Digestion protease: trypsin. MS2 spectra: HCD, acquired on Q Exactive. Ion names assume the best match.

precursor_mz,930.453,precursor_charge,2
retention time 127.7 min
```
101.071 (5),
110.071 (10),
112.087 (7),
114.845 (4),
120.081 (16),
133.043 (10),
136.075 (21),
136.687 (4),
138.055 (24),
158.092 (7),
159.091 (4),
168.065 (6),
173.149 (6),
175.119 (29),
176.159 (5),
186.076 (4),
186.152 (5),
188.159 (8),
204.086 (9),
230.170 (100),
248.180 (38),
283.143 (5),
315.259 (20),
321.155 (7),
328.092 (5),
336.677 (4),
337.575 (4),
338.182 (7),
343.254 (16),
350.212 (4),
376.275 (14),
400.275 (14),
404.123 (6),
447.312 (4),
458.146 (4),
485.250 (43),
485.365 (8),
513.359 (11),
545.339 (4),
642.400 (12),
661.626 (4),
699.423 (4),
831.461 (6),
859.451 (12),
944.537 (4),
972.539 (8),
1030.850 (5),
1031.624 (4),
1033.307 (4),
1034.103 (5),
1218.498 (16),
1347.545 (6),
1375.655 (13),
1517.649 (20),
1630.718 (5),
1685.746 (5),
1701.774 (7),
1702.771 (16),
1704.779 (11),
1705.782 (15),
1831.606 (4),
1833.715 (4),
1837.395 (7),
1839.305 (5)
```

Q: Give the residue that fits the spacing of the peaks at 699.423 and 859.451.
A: The step is 160.028; cysteine (C) with carbamidomethylation has residue mass 160.031 and matches it.

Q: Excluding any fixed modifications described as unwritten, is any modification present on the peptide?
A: Yes, the following: a TMT 6/10/11-plex tag on the N-terminus, carbamidomethylation on C6 and carbamidomethylation on C8.

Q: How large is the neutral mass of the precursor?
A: With 1.00728 as the proton mass, (m/z − 1.00728) × 2 = 1858.891 Da.

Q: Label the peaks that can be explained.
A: y1 +R at 175.12, y2 +Y at 338.18, y3 +F at 485.25, y9 at 1218.50, y10 +E at 1347.55, y12 +GL at 1517.65, b1 +(tmt)-I at 343.25, b2 +G at 400.28, b3 +L at 513.36, b4 +E at 642.40, b5 +G at 699.42, b6 +C(cam) at 859.45, b7 +L at 972.54, b10 +C(cam)QD at 1375.66, y1-NH3 at 158.09, y2-NH3 at 321.16, a1 at 315.26, a3 at 485.37, a6 at 831.46, a7 at 944.54, internal-C(cam)QD at 404.12, imm(Q) at 101.07, imm(R-NH3) at 112.09, imm(F) at 120.08, imm(C(cam)) at 133.04, imm(Y) at 136.08, tag ion at 230.17

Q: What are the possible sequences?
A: (tmt)-IGLEGC(cam)LC(cam)QDFYR, 99%

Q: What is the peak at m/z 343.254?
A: Peak at m/z 343.254, assigned b1: the first residue (I), charge 1+.